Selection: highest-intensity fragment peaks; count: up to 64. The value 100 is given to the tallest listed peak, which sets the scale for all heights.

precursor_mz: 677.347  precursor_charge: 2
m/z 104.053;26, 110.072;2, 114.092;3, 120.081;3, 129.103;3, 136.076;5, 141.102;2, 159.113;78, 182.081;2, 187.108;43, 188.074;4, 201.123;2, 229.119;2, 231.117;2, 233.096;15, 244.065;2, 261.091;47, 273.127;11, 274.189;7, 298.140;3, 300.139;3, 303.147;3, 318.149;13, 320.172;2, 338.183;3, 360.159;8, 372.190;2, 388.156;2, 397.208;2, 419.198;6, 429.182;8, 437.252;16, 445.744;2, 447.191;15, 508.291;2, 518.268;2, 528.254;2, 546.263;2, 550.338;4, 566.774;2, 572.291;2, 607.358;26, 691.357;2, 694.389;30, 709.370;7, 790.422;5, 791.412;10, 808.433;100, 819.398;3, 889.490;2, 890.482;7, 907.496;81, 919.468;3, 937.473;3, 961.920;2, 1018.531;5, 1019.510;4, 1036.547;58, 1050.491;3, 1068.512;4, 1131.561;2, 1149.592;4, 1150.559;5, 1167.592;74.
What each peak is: {"y2 +RV": 274.189, "y3 +Y": 437.252, "y4 +I": 550.338, "y5 +G": 607.358, "y6 +S": 694.389, "y7 +N": 808.433, "y8 +V": 907.496, "y9 +E": 1036.547, "y10 +M": 1167.592, "b2 +SV": 187.108, "b3 +M": 318.149, "b4 +E": 447.191, "b5 +V": 546.263, "y7-H2O": 790.422, "y7-NH3": 791.412, "y8-H2O": 889.490, "y8-NH3": 890.482, "y8-NH3++": 445.744, "y9-H2O": 1018.531, "y9-NH3": 1019.510, "y10-NH3": 1150.559, "b3-H2O": 300.139, "b4-H2O": 429.182, "b5-H2O": 528.254, "a2": 159.113, "a4": 419.198, "a5": 518.268, "internal-EV-CO": 201.123, "internal-EV": 229.119, "internal-VM": 231.117, "internal-ME-CO": 233.096, "internal-ME": 261.091, "internal-YR": 320.172, "internal-VME": 360.159, "internal-NSGI": 372.190, "M immonium": 104.053, "Y immonium": 136.076}
Sequence: SVMEVNSGIYRV [almost certain]
Mods: none | Calculated monoisotopic mass: 1352.6758 Da | Matched intensity: 90% | Taxon: Homo sapiens | Observed mass: 1352.679 Da | Order not shown by the fragments: S1-V2, R11-V12

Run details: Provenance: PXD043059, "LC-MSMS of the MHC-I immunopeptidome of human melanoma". Source species: Homo sapiens. Conditions of this sample: extract: MHC class I immunoprecipitated peptides. A protease was not used on the sample before the peptides were measured. For these measurements the instrument was orbitrap.